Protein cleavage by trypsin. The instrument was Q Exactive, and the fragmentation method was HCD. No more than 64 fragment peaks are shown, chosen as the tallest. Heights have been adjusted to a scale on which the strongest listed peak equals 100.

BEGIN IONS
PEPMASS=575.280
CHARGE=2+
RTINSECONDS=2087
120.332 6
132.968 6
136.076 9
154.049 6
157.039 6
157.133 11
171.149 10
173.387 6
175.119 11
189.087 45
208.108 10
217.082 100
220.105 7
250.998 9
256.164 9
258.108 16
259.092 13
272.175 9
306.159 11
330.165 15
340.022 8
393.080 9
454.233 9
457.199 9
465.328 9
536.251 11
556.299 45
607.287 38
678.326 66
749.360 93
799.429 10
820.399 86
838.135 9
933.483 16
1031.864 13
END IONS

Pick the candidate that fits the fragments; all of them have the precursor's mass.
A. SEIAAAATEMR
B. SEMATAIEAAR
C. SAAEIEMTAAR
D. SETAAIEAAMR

A.

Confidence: 0.99
Ion assignments: y1 at 175.119 | a2 at 189.087 | b2 at 217.082 | int IAA at 256.164 | y2 at 306.159 | b3 at 330.165 | b5-H2O at 454.233 | y4 at 536.251 | y5 at 607.287 | y6 at 678.326 | y7 at 749.360 | y8 at 820.399 | y9 at 933.483